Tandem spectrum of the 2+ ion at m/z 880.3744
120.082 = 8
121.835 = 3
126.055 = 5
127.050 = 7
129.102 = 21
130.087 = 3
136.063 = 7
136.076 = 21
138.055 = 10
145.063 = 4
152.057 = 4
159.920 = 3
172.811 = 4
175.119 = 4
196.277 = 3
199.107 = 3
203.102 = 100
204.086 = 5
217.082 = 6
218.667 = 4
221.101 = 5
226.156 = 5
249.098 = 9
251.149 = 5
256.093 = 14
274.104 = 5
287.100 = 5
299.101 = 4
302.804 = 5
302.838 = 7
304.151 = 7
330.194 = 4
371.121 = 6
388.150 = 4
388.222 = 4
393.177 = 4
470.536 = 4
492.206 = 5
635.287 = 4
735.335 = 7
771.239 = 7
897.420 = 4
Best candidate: GSEFAKDNTGYGNDTPS (likely)
Measured neutral mass: 1758.734 Da
Assigned peaks:
imm F: 120.08
b2-H2O: 127.05
imm Y: 136.08
b2: 145.06
int TP: 199.11
y2: 203.10
int SE: 217.08
b3-H2O: 256.09
b3: 274.10
int GND: 287.10
y3: 304.15
int DNTG: 388.15
b5: 492.21
b7: 735.34

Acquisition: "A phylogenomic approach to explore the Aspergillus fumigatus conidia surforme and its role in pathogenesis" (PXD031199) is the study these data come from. Digestion was done with trypsin. Instrument: Q Exactive HF.